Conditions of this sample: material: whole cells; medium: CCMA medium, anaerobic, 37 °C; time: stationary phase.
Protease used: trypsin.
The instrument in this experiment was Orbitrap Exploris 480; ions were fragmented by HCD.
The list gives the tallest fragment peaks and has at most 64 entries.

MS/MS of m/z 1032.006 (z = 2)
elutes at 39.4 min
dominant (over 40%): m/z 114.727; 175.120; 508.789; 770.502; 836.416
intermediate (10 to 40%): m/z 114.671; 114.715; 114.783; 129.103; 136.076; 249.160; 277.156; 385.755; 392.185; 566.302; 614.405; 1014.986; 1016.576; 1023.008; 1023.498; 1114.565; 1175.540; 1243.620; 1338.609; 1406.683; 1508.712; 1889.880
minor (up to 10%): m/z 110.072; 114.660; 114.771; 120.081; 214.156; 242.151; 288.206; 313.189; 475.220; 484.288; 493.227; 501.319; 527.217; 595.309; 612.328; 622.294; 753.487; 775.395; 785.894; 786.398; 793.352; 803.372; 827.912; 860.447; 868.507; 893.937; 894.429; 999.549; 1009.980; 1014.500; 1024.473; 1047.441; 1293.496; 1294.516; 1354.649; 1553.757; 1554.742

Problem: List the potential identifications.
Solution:
1. YIDTFYEDMDRLNVLR (very strong)

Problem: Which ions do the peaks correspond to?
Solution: 175.120 -> y(1)+; 288.206 -> y(2)+; 501.319 -> y(4)+; 614.405 -> y(5)+; 770.502 -> y(6)+; 1016.576 -> y(8)+; 508.789 -> y(8)++; 566.302 -> y(9)++; 785.894 -> y(12)++; 836.416 -> y(13)++; 893.937 -> y(14)++; 277.156 -> b(2)+; 392.185 -> b(3)+; 493.227 -> b(4)+; 803.372 -> b(6)+; 1047.441 -> b(8)+; 1293.496 -> b(10)+; 484.288 -> y(4)-NH3+; 753.487 -> y(6)-NH3+; 868.507 -> y(7)-NH3+; 999.549 -> y(8)-NH3+; 1114.565 -> y(9)-NH3+; 1243.620 -> y(10)-NH3+; 1406.683 -> y(11)-NH3+; 1553.757 -> y(12)-NH3+; 827.912 -> y(13)-NH3++; 475.220 -> b(4)-H2O+; 622.294 -> b(5)-H2O+; 249.160 -> a(2)+; 1023.008 -> parent-H2O++; 1023.498 -> parent-NH3++; 527.217 -> internal DTFY; 120.081 -> Imm-F; 136.076 -> Imm-Y; 786.398 -> y(12)++ iso1

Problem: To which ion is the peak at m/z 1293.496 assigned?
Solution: m/z 1293.496 is b(10)+: the first 10 residues (YIDTFYEDMD), charge 1+.

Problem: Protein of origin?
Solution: Cysteine--tRNA ligase (cysS, Q72BQ5, Nitratidesulfovibrio vulgaris), residues 91 to 106.

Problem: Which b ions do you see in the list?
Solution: b2, b3, b4, b6, b8 and b10.